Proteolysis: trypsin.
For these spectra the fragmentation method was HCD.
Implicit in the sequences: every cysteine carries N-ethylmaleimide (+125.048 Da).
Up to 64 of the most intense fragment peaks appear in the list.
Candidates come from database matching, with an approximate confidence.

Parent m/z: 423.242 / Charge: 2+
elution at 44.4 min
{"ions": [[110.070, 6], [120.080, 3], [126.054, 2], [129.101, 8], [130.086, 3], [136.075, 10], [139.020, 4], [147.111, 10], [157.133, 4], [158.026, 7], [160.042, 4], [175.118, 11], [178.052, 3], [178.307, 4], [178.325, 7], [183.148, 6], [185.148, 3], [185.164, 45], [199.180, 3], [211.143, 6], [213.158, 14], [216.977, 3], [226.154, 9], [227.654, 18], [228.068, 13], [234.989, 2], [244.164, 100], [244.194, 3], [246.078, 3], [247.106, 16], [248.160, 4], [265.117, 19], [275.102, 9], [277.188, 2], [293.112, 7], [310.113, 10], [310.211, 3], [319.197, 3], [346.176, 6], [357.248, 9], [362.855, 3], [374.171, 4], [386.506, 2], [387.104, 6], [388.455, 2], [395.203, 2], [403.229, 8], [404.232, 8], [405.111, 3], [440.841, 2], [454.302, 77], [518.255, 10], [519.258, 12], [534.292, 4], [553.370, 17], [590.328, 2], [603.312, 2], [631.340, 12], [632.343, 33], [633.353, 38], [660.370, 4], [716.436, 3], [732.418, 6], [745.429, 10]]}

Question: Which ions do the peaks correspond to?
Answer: 147.11 y1; 244.16 y2; 357.25 y3; 454.30 y4; 227.65 y4++; 553.37 y5; 277.19 y5++; 716.44 y6; 293.11 b2; 129.10 y1-H2O; 130.09 y1-NH3; 226.15 y2-H2O; 275.10 b2-H2O; 374.17 b3-H2O; 265.12 a2; 183.15 internal PL-CO; 211.14 internal PL; 310.21 internal VPL; 136.08 Y immonium

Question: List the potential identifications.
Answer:
- EYVPLPK 99%

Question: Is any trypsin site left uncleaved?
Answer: None present.

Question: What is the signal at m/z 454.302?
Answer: The ion y4 gives the peak at m/z 454.302; it corresponds to the last 4 residues (PLPK), charge 1+.

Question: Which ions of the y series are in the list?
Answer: y1, y2, y3, y4, y5 and y6.

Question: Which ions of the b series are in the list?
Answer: b2.